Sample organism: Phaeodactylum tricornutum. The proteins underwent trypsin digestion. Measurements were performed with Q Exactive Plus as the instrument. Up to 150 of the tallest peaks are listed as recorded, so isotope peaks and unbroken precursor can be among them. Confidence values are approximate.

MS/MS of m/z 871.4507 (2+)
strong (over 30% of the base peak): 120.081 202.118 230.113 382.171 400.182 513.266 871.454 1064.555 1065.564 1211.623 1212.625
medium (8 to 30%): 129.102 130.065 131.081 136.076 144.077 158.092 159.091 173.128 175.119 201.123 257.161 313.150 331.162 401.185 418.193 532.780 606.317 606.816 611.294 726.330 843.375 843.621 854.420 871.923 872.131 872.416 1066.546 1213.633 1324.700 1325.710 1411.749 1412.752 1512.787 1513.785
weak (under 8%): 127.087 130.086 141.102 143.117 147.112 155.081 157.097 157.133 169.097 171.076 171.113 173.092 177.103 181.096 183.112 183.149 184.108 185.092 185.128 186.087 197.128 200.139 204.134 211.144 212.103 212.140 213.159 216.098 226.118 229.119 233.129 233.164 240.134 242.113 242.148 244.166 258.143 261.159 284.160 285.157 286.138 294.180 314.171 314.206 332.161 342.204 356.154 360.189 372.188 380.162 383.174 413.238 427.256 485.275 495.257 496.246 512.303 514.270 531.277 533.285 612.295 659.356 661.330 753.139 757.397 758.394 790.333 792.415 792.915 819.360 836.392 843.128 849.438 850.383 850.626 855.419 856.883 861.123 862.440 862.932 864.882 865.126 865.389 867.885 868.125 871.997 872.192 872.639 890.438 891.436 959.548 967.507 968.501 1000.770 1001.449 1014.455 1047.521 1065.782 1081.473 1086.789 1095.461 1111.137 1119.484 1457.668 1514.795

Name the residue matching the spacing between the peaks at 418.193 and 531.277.
The step is 113.084; leucine or isoleucine (L/I) has residue mass 113.084 and matches it.

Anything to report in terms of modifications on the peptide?
Reportable modification: yes; carbamidomethylation on the N-terminus and carbamidomethylation on C11.

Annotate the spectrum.
175.119  y1
611.294  y4
726.330  y5
854.420  y6
967.507  y7
1064.555  y8
532.780  y8^2
1211.623  y9
606.317  y9^2
1324.700  y10
1411.749  y11
1512.787  y12
792.415  y13^2
230.113  b2
331.162  b3
418.193  b4
531.277  b5
158.092  y1-17
1047.521  y8-17
212.103  b2-18
313.150  b3-18
400.182  b4-18
513.266  b5-18
131.081  a1
202.118  a2
862.440  prec-18^2
871.454  prec^2
155.081  internal AT-18
173.092  internal AT
173.128  internal SI-28
183.112  internal SI-18
183.149  internal PI-28
201.123  internal SI
211.144  internal PI
233.164  internal IF-28
261.159  internal IF
120.081  imm. F
136.076  imm. Y
401.185  b4-18 isotope
514.270  b5-18 isotope
533.285  y8^2 isotope
606.816  y9^2 isotope
612.295  y4 isotope
792.915  y13^2 isotope
855.419  y6 isotope
1065.564  y8 isotope
1212.625  y9 isotope
1213.633  y9 2nd isotope
1325.710  y10 isotope
1412.752  y11 isotope
1513.785  y12 isotope
1514.795  y12 2nd isotope

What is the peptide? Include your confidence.
(cam)-TATSIFPIKDC(cam)YIR, probability 90%

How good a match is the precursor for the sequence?
Calculated m/z: 871.4507; error: 0.0 ppm.

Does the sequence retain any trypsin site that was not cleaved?
Total missed: 1 (after K9).